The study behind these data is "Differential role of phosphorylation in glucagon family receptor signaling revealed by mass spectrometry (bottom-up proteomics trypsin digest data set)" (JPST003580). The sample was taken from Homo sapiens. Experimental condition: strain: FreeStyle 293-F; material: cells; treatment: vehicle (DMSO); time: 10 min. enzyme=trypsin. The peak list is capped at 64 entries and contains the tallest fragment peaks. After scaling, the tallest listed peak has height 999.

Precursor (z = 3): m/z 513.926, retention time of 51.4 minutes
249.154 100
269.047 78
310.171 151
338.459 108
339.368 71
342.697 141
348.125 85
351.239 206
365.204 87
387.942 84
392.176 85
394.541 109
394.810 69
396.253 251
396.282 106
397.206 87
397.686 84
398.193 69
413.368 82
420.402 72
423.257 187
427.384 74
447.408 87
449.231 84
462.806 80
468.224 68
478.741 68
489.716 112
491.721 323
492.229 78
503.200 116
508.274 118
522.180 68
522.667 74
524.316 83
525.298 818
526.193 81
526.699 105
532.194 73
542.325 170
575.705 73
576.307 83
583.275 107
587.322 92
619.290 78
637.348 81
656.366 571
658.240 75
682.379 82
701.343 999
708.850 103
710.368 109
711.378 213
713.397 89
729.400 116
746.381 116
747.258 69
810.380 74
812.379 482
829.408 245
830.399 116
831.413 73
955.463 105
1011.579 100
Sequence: KGPLEWQDYIYK, probability 0.99
Intensity explained: 39%
Backbone bonds with an ion: 6 of 11
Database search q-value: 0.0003
Protein match: Gem-associated protein 6 (GEMIN6, Q8WXD5)
Protein's organism: Homo sapiens
Observed mass: 1538.756 Da
Marked peaks:
249.154 100 ?
269.047 78 ?
310.171 151 y2
338.459 108 ?
339.368 71 ?
342.697 141 ?
348.125 85 ?
351.239 206 ?
365.204 87 ?
387.942 84 ?
392.176 85 int(DYI)
394.541 109 ?
394.810 69 ?
396.253 251 b4
396.282 106 ?
397.206 87 int(GPLE)
397.686 84 ?
398.193 69 ?
413.368 82 ?
420.402 72 ?
423.257 187 y3
427.384 74 ?
447.408 87 ?
449.231 84 ?
462.806 80 ?
468.224 68 ?
478.741 68 ?
489.716 112 ?
491.721 323 ?
492.229 78 ?
503.200 116 ?
508.274 118 b5-NH3
522.180 68 ?
522.667 74 ?
524.316 83 ?
525.298 818 b5
526.193 81 ?
526.699 105 ?
532.194 73 ?
542.325 170 ?
575.705 73 ?
576.307 83 ?
583.275 107 ?
587.322 92 ?
619.290 78 ?
637.348 81 ?
656.366 571 ?
658.240 75 ?
682.379 82 ?
701.343 999 y5
708.850 103 ?
710.368 109 ?
711.378 213 b6
713.397 89 ?
729.400 116 ?
746.381 116 ?
747.258 69 ?
810.380 74 ?
812.379 482 y6-NH3
829.408 245 y6
830.399 116 ?
831.413 73 ?
955.463 105 ?
1011.579 100 ?